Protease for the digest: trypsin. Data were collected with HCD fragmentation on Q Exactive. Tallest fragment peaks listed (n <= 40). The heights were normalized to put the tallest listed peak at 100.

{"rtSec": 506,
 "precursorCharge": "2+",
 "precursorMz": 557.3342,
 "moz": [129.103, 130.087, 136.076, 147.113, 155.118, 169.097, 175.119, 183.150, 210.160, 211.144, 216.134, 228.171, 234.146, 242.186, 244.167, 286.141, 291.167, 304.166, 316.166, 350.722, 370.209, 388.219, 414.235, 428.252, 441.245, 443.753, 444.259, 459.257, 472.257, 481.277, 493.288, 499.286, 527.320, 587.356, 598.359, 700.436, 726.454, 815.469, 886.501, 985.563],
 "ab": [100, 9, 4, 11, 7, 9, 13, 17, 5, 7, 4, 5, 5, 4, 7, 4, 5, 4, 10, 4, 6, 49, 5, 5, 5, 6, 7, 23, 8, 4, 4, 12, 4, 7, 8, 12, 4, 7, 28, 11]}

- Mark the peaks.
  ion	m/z
y1-H2O	129.103
y1-NH3	130.087
y1	147.113
internal-AP	169.097
b2-H2O	210.160
b2-NH3	211.144
y2-H2O	216.134
b2	228.171
y2	234.146
internal-LK	242.186
internal-VAD	286.141
y3	291.167
y7 2+	350.722
y4-H2O	370.209
y4	388.219
b4	414.235
internal-ADLK	428.252
y5-H2O	441.245
y9 2+	443.753
y5	459.257
y10 2+	493.288
b5	527.320
y6	587.356
y7	700.436
b7	726.454
y8	815.469
y9	886.501
y10	985.563

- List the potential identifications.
  KVADLKAPGSK (confidence 99%)